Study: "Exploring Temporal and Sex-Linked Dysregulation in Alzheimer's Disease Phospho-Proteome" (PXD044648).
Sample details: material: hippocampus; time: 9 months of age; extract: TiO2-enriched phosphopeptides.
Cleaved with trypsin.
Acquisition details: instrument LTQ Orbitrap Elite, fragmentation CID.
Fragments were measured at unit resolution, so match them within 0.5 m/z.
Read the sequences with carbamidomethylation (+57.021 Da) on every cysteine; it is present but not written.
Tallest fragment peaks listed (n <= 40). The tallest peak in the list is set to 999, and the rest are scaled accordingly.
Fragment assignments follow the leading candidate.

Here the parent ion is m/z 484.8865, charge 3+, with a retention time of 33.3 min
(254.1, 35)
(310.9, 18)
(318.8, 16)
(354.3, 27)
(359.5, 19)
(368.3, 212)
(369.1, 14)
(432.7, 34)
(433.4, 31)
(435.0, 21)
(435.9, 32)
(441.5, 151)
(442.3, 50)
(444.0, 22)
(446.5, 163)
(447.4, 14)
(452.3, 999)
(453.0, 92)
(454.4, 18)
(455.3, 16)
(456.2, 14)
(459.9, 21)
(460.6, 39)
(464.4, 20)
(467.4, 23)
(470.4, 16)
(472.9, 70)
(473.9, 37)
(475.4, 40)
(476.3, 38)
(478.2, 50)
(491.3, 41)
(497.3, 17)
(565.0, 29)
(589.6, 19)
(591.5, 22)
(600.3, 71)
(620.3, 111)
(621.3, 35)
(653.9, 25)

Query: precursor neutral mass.
In daltons, 1451.638, from (m/z − 1.00728) × 3.

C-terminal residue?
Lysine, written K.

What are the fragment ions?
254.1 -> b2, 354.3 -> a3, 432.7 -> b8-H3PO4^2+, 452.3 -> p-H3PO4^3+, 491.3 -> y4, 620.3 -> y5, 621.3 -> y5 13C, 653.9 -> b11^2+

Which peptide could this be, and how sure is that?
1. RPQANS(+79.97)VESEQK [0.99]

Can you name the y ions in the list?
y4 and y5.

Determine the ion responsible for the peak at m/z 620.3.
The peak at m/z 620.3 is y5: the last 5 residues (ESEQK), charge 1+.

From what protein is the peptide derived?
Serine/threonine-protein kinase MARK1 (Mark1, Q8VHJ5), residues 439 to 450.